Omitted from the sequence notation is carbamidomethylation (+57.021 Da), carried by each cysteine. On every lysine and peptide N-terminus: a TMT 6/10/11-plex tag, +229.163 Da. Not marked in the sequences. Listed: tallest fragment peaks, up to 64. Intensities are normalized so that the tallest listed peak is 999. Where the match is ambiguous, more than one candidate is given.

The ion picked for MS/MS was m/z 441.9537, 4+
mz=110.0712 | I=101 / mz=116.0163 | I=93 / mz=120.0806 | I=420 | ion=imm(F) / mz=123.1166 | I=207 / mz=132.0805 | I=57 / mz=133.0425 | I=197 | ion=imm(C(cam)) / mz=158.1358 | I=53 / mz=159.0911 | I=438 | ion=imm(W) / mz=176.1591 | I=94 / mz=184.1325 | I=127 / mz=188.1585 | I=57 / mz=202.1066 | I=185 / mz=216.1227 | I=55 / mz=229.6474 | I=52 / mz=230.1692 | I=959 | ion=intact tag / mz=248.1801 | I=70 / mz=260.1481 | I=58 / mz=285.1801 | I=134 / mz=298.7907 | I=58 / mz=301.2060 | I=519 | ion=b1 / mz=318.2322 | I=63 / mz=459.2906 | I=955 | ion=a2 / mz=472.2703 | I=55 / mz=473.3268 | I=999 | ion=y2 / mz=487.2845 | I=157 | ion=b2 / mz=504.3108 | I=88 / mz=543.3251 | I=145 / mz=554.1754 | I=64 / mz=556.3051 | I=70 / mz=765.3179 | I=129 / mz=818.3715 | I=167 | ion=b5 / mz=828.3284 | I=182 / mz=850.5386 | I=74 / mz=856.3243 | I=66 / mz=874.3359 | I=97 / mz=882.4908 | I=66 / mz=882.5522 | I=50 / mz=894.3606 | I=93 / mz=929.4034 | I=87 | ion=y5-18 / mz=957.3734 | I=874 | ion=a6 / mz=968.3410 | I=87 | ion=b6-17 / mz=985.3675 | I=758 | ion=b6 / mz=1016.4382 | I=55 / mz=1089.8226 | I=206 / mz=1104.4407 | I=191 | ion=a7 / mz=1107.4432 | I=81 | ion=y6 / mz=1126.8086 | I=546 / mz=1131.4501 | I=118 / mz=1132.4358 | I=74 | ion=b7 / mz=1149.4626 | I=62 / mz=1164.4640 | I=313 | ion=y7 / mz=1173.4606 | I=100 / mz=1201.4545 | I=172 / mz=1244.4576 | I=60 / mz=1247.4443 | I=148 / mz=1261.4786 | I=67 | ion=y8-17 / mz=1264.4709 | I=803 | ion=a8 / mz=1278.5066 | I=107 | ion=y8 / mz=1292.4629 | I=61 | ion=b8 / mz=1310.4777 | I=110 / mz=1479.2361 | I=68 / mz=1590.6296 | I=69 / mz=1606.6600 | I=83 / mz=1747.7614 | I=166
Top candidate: AWNGCEFCPK with a calcium ion in place of two protons (+37.947 Da); the site is not settled, fairly high, 90%
Protein match: Uncharacterized protein (NEMVEDRAFT_v1g112718, A7SBZ0)
Protein positions: 93-102

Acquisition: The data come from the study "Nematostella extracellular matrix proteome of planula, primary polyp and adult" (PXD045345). Derived from Nematostella vectensis. Sample details: material: decellularized mesoglea (extracellular matrix). The protease here was trypsin. Instrument | Q Exactive.